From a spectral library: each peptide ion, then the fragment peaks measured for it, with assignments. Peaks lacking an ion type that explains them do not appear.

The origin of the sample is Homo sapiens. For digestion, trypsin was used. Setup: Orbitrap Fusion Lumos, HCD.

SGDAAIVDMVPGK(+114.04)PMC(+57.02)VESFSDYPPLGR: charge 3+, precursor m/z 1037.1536
mz[232.139]=4 <y2>
mz[260.087]=9 <b3>
mz[313.114]=4 <b4-H2O>
mz[331.124]=7 <b4>
mz[346.142]=6 <internal-VDM>
mz[374.166]=3 <a5>
mz[384.151]=11 <b5-H2O>
mz[397.219]=31 <internal-PGK(+114.04)>
mz[402.162]=29 <b5>
mz[442.278]=5 <y4>
mz[445.211]=3 <internal-VDMV>
mz[487.252]=5 <a6>
mz[496.289]=3 <internal-VPGK(+114.04)>
mz[497.236]=5 <b6-H2O>
mz[515.247]=20 <b6>
mz[539.330]=34 <y5>
mz[614.314]=8 <b7>
mz[617.245]=2 <internal-PMC(+57.02)VE>
mz[625.314]=3 <internal-PGK(+114.04)PM>
mz[702.394]=25 <y6>
mz[711.334]=2 <b8-H2O>
mz[729.338]=7 <b8>
mz[785.349]=4 <internal-PGK(+114.04)PMC(+57.02)>
mz[817.421]=6 <y7>
mz[860.384]=13 <b9>
mz[877.900]=6 <y15²⁺>
mz[904.454]=15 <y8>
mz[941.440]=3 <b10-H2O>
mz[959.451]=10 <b10>
mz[998.968]=7 <y16²⁺>
mz[1027.479]=2 <y17²⁺>
mz[1051.520]=10 <y9>
mz[1066.998]=4 <y18-H2O²⁺>
mz[1076.006]=100 <y18²⁺>
mz[1125.540]=11 <y19²⁺>
mz[1138.554]=15 <y10>
mz[1248.568]=5 <y21²⁺>
mz[1267.599]=14 <y11>
mz[1298.108]=4 <y22²⁺>
mz[1355.664]=3 <b13>
mz[1366.667]=6 <y12>
mz[1526.695]=8 <y13>
mz[1754.790]=43 <y15>
Estimated probability: 0.99

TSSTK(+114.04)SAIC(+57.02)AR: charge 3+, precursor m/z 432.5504
mz[133.042]=4 <immonium C(cam)>
mz[161.091]=46 <a2>
mz[171.075]=9 <b2-H2O>
mz[175.118]=25 <y1>
mz[189.086]=31 <b2>
mz[232.074]=6 <internal-C(+57.02)A>
mz[246.155]=13 <y2>
mz[258.105]=9 <b3-H2O>
mz[260.137]=6 <y4²⁺>
mz[330.173]=5 <y6-H2O²⁺>
mz[344.193]=5 <internal-TK(+114.04)>
mz[359.155]=4 <b4-H2O>
mz[383.202]=4 <internal-K(+114.04)SA-H2O>
mz[389.159]=13 <y3-NH3>
mz[401.212]=6 <internal-K(+114.04)SA>
mz[406.186]=88 <y3>
mz[460.244]=7 <y7²⁺>
mz[502.257]=5 <y8-NH3²⁺>
mz[519.269]=69 <y4>
mz[545.274]=4 <y9-H2O²⁺>
mz[590.306]=43 <y5>
mz[659.325]=8 <y6-H2O>
mz[677.339]=100 <y6>
mz[919.469]=13 <y7>
mz[1020.537]=4 <y8>
Estimated probability: 0.99